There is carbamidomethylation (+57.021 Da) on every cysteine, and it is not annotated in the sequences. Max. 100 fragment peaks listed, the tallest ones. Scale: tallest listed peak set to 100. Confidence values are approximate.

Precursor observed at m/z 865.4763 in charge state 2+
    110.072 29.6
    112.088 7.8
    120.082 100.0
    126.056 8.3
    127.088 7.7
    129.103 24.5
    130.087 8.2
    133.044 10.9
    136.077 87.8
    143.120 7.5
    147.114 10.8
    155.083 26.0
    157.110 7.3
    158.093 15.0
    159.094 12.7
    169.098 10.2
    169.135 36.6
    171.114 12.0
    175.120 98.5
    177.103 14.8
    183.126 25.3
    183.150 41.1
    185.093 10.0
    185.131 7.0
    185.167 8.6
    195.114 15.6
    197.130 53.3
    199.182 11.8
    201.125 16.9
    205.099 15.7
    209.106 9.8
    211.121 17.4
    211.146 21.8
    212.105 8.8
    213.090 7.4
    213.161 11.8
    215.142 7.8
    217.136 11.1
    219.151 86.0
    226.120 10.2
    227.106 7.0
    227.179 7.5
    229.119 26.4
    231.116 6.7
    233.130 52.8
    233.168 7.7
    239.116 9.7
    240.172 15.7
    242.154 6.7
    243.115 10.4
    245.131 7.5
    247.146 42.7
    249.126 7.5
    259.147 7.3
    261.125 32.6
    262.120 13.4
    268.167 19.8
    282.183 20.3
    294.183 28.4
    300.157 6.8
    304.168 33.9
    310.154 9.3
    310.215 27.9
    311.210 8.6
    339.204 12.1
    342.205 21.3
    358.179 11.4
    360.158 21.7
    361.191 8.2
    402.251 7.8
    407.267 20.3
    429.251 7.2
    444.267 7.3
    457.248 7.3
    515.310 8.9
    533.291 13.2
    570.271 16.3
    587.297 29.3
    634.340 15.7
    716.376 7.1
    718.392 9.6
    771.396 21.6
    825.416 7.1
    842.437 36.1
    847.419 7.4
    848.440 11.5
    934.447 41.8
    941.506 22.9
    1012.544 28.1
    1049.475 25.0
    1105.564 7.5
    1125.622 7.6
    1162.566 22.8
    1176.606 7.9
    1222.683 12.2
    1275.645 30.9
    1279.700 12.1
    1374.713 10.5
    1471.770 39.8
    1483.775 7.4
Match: FVGFGPIAVAHTMGGLR
Probability correct: 0.99
Chemical formula: C80H124N22O19S; Intensity explained: 38%; From protein: Fatty-acid amide hydrolase 1 (CLF_110064, G7YK67); Protein's organism: Clonorchis sinensis
Peak annotations:
mz,ion
110.072,imm(H)
112.088,imm(R-NH3)
120.082,imm(F)
157.110,y1-H2O
158.093,y1-NH3
175.120,y1
219.151,a2
242.154,int(AVA)
247.146,b2
262.120,int(GFG)
268.167,int(GPI)
282.183,int(PIA)
304.168,b3
310.154,int(AHT)
339.204,int(GPIA)
361.191,int(VGFG)
402.251,y4
533.291,y5
587.297,b6-H2O
634.340,y6
718.392,b7
771.396,y7
825.416,y8-NH3
842.437,y8
941.506,y9
1012.544,y10
1125.622,y11
1222.683,y12
1279.700,y13
Probable co-eluting peptide: YPPVLIDSMNQLADR/2 at m/z 866.45, with b2 261.125, b3 358.179, b4 457.248, y6 716.376, y7 847.419, y8 934.447, y9 1049.475, y10 1162.566, y11 1275.645, y12 1374.713, y13 1471.770

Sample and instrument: Species in the dataset: Rattus norvegicus and Clonorchis sinensis. Proteome characterisation of adult Clonorchis sinensis liver flukes, a carcinogenic parasite, to find excretory-secretory products, tegument proteins and outer surface proteins. Three fractions were each analysed once: 6-h culture supernatant, sequentially extracted tegument, and surface-biotinylated proteins purified by streptavidin. Conditions of this sample: time: adult stage. Protein cleavage by trypsin. Spectra from LTQ Orbitrap Elite.